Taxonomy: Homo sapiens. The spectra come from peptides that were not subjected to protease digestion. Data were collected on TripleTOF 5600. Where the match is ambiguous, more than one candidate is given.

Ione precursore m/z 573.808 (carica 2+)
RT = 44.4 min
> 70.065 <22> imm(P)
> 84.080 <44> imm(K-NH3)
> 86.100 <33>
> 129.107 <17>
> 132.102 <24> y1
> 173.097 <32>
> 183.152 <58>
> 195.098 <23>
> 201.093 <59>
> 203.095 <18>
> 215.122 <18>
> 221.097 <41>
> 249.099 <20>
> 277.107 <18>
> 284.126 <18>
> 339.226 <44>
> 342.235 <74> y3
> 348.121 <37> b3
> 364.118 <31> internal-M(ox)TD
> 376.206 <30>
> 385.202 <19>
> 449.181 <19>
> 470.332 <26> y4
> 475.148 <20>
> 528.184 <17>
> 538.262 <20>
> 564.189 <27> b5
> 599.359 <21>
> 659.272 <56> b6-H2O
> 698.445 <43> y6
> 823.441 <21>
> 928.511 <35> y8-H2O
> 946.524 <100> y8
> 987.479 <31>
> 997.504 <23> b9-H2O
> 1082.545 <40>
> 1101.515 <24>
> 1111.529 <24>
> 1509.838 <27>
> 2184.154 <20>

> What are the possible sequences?
AEM(ox)TDIKPIL (high, 99%)

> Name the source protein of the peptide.
Presequence protease, mitochondrial (PITRM1, Q5JRX3), residues 753 to 762.

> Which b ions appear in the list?
b3 and b5.

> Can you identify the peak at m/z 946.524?
The signal at m/z 946.524 corresponds to y8, namely the last 8 residues (MTDIKPIL), charge 1+.